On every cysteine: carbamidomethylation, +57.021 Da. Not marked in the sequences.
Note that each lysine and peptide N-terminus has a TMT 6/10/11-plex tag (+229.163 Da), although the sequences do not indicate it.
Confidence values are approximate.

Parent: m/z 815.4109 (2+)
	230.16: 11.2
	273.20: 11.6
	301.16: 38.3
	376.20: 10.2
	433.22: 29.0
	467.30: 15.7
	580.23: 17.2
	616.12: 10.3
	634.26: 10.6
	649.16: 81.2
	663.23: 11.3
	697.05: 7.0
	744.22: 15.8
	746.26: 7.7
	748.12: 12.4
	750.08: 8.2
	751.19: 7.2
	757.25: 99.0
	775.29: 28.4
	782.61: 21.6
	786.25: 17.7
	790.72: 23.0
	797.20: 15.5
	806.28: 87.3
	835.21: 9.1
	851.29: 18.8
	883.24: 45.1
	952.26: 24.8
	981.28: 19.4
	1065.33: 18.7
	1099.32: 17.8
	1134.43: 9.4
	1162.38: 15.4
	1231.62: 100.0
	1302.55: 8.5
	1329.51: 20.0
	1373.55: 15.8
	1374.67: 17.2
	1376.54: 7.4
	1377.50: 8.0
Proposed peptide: APS(+79.97)LTSDSEGK
Reliability: confident
Modifications: phosphorylation on S3 | Elemental formula: C60[13C]8H115N14[15N]2O27P | Theoretical neutral mass: 1628.8064 Da | Share of listed intensity explained: 60% | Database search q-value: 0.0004 | Taxon: Mus musculus | Observed mass: 1628.807 Da | Stretches of unproven order: P2-S3, S6-D7, S8-E9
Ions assigned:
y10-H3PO4	1231.62
p-H2O²⁺	806.28
y4	649.16
b7-H3PO4	883.24
b1	301.16
y2	433.22
y7	952.26
y10	1329.51
b7	981.28
y6	851.29
y8	1065.33
b9-H3PO4	1099.32
b4-H3PO4	580.23
b3-H3PO4	467.30
a1	273.20
y1	376.20
y9-H3PO4	1134.43
y5-H2O	746.26

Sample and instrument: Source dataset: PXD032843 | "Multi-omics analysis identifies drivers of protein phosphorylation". Sample from Mus musculus. Experimental condition: strain: Collaborative Cross strains (mixed in multiplex); material: liver; treatment: fasted 6 hours; extract: Fe-NTA phosphopeptide enrichment; multiplexed samples: male and female mice of 58 Collaborative Cross strains plus pooled reference. Protease: trypsin. Fragmentation by CID. Low-resolution MS/MS; allow 0.5 m/z on fragment masses.